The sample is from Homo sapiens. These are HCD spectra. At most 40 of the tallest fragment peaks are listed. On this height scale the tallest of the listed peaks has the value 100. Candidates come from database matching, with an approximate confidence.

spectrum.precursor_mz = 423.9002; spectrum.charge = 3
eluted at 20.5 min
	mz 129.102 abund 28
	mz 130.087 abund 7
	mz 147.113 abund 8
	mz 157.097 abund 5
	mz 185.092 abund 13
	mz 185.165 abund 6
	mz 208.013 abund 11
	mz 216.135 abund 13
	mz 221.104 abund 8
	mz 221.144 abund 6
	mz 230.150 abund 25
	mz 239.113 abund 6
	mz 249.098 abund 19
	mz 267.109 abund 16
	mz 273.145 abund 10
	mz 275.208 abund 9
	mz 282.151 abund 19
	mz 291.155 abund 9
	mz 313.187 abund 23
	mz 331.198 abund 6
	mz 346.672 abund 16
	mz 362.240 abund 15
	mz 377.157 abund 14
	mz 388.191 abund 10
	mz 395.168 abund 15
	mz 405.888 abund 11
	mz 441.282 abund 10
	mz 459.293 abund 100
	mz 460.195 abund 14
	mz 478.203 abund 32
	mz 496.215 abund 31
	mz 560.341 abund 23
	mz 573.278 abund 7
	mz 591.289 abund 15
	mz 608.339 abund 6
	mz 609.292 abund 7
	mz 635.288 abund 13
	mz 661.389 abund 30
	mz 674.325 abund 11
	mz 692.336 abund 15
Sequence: EHQTITTPSKK
Conf.: near certain, 99%
Could also be: none in contention
Chemical formula: C54H92N16O19 | Error: +5.0 ppm | Protein's organism: Homo sapiens | Measured neutral mass: 1268.679 Da | Order taken from the database: E1-H2
Interpreted peaks: y4 at 459.293 | b4-18 at 478.203 | b4 at 496.215 | y6 at 661.389 | y1-18 at 129.102 | y4^2 at 230.150 | internal-PSK at 313.187 | y5 at 560.341 | b2-18 at 249.098 | b6-18^2 at 346.672 | b2 at 267.109 | b3 at 395.168 | b6-18 at 692.336 | b5-18 at 591.289 | y3 at 362.240 | b3-18 at 377.157 | internal-PS at 185.092 | internal-SK at 216.135 | y4-18 at 441.282 | y2 at 275.208 | y1 at 147.113 | y1-17 at 130.087 | a2 at 239.113 | y6^2 at 331.198 | y4-18^2 at 221.144 | internal-PS-28 at 157.097